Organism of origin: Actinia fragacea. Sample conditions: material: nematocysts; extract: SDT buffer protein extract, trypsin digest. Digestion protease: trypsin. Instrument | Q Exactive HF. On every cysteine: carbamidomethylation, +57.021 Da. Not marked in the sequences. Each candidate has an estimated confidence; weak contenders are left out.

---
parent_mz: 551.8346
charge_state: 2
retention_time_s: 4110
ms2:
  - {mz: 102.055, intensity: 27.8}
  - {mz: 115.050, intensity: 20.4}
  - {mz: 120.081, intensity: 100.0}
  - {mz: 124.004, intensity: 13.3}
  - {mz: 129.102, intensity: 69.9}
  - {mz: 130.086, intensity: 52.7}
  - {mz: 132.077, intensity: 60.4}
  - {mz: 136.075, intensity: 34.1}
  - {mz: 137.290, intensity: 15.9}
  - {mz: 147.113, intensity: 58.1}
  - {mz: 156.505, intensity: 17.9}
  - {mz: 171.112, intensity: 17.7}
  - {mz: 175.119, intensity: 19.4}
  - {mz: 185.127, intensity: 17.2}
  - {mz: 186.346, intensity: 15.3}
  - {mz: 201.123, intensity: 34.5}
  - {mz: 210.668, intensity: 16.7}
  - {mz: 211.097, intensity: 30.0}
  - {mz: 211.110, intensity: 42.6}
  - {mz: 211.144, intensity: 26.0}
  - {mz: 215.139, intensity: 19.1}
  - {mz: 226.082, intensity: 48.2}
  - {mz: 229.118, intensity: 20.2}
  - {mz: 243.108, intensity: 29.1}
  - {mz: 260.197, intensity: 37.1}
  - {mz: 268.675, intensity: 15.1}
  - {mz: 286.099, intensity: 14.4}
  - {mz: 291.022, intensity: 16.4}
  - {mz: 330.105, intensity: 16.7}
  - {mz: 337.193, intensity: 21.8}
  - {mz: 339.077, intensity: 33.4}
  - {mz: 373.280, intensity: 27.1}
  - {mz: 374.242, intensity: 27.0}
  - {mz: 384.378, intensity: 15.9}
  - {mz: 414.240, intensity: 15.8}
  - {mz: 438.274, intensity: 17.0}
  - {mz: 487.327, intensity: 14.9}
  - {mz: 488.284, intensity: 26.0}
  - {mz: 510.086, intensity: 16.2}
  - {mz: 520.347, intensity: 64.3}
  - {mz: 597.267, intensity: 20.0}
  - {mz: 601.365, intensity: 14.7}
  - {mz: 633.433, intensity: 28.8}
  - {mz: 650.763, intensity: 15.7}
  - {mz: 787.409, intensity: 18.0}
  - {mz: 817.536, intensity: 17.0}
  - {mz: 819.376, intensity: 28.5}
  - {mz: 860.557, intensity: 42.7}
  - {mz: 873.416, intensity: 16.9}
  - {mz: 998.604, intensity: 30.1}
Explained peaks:
m/z 147.113: y1
m/z 260.197: y2
m/z 373.280: y3
m/z 520.347: y4
m/z 633.433: y5
m/z 860.557: y7
m/z 243.108: b2
m/z 129.102: y1-18
m/z 130.086: y1-17
m/z 226.082: b2-17
m/z 374.242: internal LLF
m/z 487.327: internal LLFL
m/z 488.284: internal NLLF
m/z 120.081: imm(F)
Shortlist:
1) NQNLLFLLK, probability 0.99
Chemical formula: C52H87N13O13; Explained intensity: 44%; Backbone bonds with an ion: 6 of 8; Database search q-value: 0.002; Neutral mass: 1101.655 Da